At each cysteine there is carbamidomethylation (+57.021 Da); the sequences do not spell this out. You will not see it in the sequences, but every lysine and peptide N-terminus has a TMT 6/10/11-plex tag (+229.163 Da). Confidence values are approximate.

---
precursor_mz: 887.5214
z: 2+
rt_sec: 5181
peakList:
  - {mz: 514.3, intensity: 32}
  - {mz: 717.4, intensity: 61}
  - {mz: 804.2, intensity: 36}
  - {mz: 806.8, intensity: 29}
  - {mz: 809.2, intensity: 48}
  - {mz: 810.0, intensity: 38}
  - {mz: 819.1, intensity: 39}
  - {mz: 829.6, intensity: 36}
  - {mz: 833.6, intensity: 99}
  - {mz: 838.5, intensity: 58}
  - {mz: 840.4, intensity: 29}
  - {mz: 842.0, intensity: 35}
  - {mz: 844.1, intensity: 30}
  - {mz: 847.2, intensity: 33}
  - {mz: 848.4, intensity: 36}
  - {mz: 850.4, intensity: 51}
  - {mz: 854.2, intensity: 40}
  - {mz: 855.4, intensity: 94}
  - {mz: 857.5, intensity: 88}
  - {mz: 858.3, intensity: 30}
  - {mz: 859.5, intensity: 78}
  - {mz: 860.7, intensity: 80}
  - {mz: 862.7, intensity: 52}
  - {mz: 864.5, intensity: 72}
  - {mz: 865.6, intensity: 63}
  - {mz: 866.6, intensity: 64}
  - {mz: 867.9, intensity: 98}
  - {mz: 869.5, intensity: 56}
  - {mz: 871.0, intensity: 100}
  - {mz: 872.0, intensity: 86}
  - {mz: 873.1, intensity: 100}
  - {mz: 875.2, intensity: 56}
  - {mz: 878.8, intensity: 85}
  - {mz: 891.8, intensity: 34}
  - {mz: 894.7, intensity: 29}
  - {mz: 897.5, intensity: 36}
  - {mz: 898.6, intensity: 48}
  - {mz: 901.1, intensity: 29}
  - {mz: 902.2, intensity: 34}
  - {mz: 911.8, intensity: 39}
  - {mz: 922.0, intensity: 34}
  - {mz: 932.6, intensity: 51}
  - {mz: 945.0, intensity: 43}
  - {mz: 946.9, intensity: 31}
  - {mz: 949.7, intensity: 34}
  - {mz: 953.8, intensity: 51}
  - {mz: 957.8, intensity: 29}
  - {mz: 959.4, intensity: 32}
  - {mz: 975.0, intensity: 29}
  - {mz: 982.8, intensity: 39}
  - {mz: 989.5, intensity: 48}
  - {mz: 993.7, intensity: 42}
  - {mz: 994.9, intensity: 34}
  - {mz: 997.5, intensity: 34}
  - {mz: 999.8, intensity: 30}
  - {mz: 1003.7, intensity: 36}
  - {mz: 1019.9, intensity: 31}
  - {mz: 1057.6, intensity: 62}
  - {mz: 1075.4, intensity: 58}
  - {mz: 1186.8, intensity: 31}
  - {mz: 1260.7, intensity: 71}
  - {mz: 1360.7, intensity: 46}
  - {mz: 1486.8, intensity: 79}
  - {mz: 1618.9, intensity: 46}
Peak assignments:
- y_4, 514.3
- b_5, 717.4
- p-H2O²⁺, 878.8
- y_6, 1057.6
- y_7, 1186.8
- b_7, 1260.7
- y_9, 1360.7
- b_9, 1486.8
Best hit: ALSSEWKPEIR (90%)
Molecular formula: C75[13C]8H134N18[15N]2O22
Theoretical neutral mass: 1773.0191 Da
Mass error: +5.2 ppm
Intensity explained: 15%
Bond coverage: 5 of 10
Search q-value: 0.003
Taxon: Homo sapiens
Neutral mass: 1773.028 Da
Order not fixed by the main ion series: A1-L2, W6-K7, P8-E9, I10-R11

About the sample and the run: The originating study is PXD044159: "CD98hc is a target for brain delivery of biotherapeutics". In terms of species, the sample is from Homo sapiens. Proteins were digested with trypsin. Instrument: Orbitrap Fusion; fragmentation: CID. MS2 resolution: low (0.5 m/z tolerance).